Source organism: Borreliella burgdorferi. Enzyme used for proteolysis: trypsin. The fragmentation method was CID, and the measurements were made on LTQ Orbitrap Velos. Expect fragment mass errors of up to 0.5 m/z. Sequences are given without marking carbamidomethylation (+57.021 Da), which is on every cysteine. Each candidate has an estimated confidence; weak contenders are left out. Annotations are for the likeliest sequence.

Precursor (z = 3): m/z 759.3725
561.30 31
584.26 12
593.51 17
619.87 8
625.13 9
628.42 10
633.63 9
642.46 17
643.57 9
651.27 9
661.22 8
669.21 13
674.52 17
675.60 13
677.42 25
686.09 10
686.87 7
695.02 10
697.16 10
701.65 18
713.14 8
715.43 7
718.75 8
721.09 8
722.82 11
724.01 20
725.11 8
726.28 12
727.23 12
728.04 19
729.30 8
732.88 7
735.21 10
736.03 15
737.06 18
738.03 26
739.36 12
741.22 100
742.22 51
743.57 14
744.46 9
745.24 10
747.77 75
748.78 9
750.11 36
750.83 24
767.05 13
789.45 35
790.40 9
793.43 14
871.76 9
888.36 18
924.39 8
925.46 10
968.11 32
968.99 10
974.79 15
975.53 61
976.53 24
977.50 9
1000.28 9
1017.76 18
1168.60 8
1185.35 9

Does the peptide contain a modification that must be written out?
No, nothing to report.

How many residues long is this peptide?
21 residues.

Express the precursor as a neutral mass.
Using (m/z − 1.00728) × 3, the mass is 2275.096 Da.

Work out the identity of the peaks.
561.30 -> y5, 651.27 -> b12²⁺, 674.52 -> y6, 695.02 -> b13²⁺, 767.05 -> y14²⁺, 789.45 -> y7, 790.40 -> y7 13C, 888.36 -> y8, 924.39 -> y17²⁺, 968.11 -> y18²⁺, 975.53 -> y9, 976.53 -> y9 13C, 1000.28 -> b19²⁺, 1017.76 -> y19²⁺

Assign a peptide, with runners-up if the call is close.
* QNVSSLDEKNSVSVDLPGEMK (prob. 99%)

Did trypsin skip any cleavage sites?
The enzyme failed to cut after K9, giving a count of 1.

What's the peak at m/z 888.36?
The annotation at m/z 888.36 is y8, which stands for the last 8 residues (VDLPGEMK), charge 1+.

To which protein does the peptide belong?
Outer surface protein A (ospA, Q09089), residues 19 to 39; it is shared, with other genes numbering 5.

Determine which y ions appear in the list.
y5, y6, y7, y8, y9, y14, y17, y18 and y19.